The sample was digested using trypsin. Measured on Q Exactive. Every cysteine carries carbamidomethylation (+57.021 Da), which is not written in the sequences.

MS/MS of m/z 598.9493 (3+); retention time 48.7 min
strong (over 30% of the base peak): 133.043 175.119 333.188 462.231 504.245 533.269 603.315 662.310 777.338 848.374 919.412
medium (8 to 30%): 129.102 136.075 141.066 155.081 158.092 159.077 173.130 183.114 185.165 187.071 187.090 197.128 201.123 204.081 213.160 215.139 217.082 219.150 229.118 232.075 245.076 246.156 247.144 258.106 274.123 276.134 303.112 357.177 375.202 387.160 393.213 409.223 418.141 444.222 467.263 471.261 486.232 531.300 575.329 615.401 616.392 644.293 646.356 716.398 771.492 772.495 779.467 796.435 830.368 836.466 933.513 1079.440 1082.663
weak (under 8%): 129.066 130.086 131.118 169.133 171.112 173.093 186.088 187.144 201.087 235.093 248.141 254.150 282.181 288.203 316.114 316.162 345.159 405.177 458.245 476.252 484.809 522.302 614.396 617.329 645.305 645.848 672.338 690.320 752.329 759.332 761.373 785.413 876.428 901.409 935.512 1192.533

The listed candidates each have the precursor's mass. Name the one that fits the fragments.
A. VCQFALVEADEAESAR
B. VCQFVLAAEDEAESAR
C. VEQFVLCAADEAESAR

VEQFVLCAADEAESAR, choice C. Matched b and y ions by option: 8 for A, 8 for B and 17 for C.

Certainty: 0.99
Identified fragments: imm C(cam) 133.043 | int. SA-18 141.066 | y(1)-17 158.092 | int. SA 159.077 | int. EA-28 173.093 | y(1) 175.119 | int. VL-28 185.165 | int. AD 187.071 | int. EA 201.087 | a(2) 201.123 | int. CA-28 204.081 | int. VL 213.160 | int. ES 217.082 | int. FV-28 219.150 | b(2) 229.118 | int. CA 232.075 | int. DE 245.076 | y(2) 246.156 | int. FV 247.144 | int. QF-28 248.141 | int. EQ 258.106 | int. LC 274.123 | int. QF 276.134 | int. CAA 303.112 | int. ADE 316.114 | y(3)-17 316.162 | y(3) 333.188 | int. LCA 345.159 | b(3) 357.177 | int. QFV 375.202 | int. EQF 405.177 | int. CAAD 418.141 | y(4)-18 444.222 | y(4) 462.231 | a(4) 476.252 | b(4)-18 486.232 | b(4) 504.245 | y(5) 533.269 | b(5) 603.315 | y(6) 662.310 | b(6) 716.398 | y(7)-18 759.332 | y(7) 777.338 | y(8)-18 830.368 | y(8) 848.374 | b(7) 876.428 | y(9)-18 901.409 | y(9) 919.412 | y(10) 1079.440 | y(11) 1192.533